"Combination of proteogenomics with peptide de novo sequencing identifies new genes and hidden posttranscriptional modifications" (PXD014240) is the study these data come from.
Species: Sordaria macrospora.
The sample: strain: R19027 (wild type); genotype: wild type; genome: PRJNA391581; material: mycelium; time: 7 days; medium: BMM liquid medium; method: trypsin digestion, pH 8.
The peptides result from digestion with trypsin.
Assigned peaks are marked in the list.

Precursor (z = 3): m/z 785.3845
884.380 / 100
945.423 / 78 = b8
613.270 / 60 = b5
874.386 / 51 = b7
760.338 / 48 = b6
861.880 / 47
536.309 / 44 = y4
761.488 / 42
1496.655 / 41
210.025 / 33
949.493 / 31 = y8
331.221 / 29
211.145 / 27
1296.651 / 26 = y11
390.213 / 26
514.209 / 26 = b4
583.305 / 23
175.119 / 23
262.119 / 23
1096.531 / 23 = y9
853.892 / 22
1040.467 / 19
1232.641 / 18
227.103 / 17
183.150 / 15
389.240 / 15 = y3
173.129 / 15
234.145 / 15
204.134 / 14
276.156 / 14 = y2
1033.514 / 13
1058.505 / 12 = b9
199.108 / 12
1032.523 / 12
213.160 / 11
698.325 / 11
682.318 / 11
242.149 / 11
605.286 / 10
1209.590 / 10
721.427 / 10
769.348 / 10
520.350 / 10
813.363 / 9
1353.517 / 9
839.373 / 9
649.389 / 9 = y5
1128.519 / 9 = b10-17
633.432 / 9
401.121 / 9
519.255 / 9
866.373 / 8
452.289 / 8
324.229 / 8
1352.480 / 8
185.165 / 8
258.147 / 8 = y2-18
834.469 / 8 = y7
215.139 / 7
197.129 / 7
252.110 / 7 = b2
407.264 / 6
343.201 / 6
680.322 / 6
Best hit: HNFDVFNALSLM[+15.9949]DNALFLEK, near certain, 99%
Monoisotopic mass: 2353.1413 Da
Bond coverage: 14 of 19
Stretches of unproven order: H1-N2, F3-D4, S10-L11, N14-A15, E19-K20